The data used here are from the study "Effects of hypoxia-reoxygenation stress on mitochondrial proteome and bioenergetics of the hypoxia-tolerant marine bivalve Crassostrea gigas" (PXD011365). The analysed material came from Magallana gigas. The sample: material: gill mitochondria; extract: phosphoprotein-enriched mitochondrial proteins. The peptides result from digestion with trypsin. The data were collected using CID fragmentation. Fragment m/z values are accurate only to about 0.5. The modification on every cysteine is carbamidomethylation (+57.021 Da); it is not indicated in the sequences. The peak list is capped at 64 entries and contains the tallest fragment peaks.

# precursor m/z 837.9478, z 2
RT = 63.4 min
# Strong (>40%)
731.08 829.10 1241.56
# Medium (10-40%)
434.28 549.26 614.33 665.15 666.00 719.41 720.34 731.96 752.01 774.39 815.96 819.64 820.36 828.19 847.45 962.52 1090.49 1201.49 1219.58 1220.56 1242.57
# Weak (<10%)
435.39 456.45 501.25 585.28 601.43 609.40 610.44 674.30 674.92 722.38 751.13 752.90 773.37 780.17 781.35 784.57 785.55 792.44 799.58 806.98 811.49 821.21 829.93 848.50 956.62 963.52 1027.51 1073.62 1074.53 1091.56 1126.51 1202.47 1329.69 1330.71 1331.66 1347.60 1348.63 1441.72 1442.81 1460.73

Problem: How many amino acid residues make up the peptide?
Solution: The peptide is 15 residues long.

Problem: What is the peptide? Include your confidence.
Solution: TIIQEQDKGLDSLSK - 0.99

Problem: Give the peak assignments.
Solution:
m/z 434.28: y4
m/z 435.39: y4+i
m/z 456.45: b4
m/z 549.26: y5
m/z 585.28: b5
m/z 674.30: y12(2+)
m/z 719.41: y7
m/z 720.34: y7+i
m/z 731.08: y13(2+)
m/z 829.10: p-H2O(2+)
m/z 847.45: y8
m/z 848.50: y8+i
m/z 956.62: b8
m/z 962.52: y9
m/z 963.52: y9+i
m/z 1090.49: y10
m/z 1091.56: y10+i
m/z 1126.51: b10
m/z 1201.49: y11-H2O
m/z 1219.58: y11
m/z 1220.56: y11+i
m/z 1241.56: b11
m/z 1242.57: b11+i
m/z 1329.69: y12-H2O
m/z 1347.60: y12
m/z 1348.63: y12+i
m/z 1441.72: b13
m/z 1442.81: y13-H2O
m/z 1460.73: y13

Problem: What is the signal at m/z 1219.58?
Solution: Peak at m/z 1219.58, assigned y11: the last 11 residues (EQDKGLDSLSK), charge 1+.

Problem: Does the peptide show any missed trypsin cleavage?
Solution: The chain stayed uncut after K8, which makes 1.

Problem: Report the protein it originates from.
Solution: Syntaxin-8 (A0A8W8I630), residues 145 to 159 (not unique: other genes encoding it, 4).